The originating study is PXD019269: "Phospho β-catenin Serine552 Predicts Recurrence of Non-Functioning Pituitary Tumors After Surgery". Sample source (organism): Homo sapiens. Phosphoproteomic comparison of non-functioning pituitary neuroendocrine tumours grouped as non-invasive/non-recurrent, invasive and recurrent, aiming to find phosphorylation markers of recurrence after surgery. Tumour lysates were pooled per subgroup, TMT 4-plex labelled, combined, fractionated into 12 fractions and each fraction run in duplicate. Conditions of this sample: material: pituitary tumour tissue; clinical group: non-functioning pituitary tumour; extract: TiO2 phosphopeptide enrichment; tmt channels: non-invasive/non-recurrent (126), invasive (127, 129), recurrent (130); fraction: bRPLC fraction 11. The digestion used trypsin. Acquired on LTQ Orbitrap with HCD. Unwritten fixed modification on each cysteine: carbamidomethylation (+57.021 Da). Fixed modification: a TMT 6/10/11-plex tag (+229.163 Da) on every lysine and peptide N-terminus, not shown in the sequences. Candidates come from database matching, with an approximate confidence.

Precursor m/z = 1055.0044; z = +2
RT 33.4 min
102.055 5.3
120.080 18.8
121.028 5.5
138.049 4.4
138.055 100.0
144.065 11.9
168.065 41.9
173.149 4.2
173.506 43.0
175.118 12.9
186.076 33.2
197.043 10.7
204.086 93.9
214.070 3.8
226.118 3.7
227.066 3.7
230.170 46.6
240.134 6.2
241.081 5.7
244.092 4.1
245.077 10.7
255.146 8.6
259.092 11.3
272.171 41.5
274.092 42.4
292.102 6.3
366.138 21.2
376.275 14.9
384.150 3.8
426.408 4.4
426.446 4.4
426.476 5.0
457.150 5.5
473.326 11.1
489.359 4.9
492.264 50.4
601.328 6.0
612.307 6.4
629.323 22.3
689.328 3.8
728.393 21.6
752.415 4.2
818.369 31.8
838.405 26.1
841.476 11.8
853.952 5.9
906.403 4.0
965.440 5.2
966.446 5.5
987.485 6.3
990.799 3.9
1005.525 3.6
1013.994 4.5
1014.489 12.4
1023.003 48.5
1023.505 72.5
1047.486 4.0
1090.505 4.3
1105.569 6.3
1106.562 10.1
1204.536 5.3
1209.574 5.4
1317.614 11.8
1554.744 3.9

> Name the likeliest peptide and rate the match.
FDHVITNM[+15.9949]NNNYEPR
Reliability: secure

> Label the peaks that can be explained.
102.055 (Imm-E), 120.080 (Imm-F), 175.118 (y(1)), 230.170 (intact tag), 255.146 (y(2)-NH3), 272.171 (y(2)), 492.264 (b(2)), 601.328 (a(3)), 629.323 (b(3)), 728.393 (b(4)), 841.476 (b(5)), 906.403 (y(7)), 1023.003 (parent-CH4SO²⁺), 1023.505 (parent-CH4SO²⁺ isotope), 1204.536 (y(10)-CH4SO), 1317.614 (y(11)-CH4SO)

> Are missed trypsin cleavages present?
No.

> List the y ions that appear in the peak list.
y1, y2 and y7.